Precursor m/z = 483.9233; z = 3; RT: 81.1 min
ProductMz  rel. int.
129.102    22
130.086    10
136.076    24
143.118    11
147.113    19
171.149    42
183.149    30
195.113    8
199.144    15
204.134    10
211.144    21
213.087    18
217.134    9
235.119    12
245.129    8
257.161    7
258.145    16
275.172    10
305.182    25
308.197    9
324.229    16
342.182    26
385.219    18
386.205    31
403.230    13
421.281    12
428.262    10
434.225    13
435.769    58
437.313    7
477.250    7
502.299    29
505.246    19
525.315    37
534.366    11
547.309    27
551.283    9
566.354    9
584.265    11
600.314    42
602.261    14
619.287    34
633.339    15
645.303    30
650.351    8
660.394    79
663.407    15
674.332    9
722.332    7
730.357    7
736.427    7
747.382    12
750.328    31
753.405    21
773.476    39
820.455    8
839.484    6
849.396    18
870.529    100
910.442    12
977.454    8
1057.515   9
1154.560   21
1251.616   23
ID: VVPPFYNMVQQK
Match probability: 0.99
Mods: none | Formula: C68H104N16O17S | Share of listed intensity explained: 37% | Bonds covered: 10 of 11 | Protein: Peptidase A1 domain-containing protein (g.33606, A0A1B6GQU6)
Peak assignments: 129.102 [y1-H2O], 130.086 [y1-NH3], 136.076 [Imm-Y], 147.113 [y1], 171.149 [a2], 199.144 [b2], 257.161 [y2-H2O], 258.145 [y2-NH3], 275.172 [y2], 342.182 [int(PPF)], 385.219 [y3-H2O], 386.205 [y3-NH3], 403.230 [y3], 502.299 [y4], 505.246 [int(PPFY)], 619.287 [int(PPFYN)], 633.339 [y5], 730.357 [y6-NH3], 747.382 [y6], 750.328 [int(PPFYNM)], 910.442 [y7], 1057.515 [y8], 1154.560 [y9], 1251.616 [y10]

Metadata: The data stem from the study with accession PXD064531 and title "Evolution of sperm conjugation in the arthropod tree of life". Conditions of this sample: organism: Cuerna striata; material: spermatostyles (pooled from several males); extract: SDS-PAGE gel slice, in-gel tryptic digest; fraction: gel slice 4. For digestion, trypsin was used. MS/MS acquired on Orbitrap Fusion Lumos.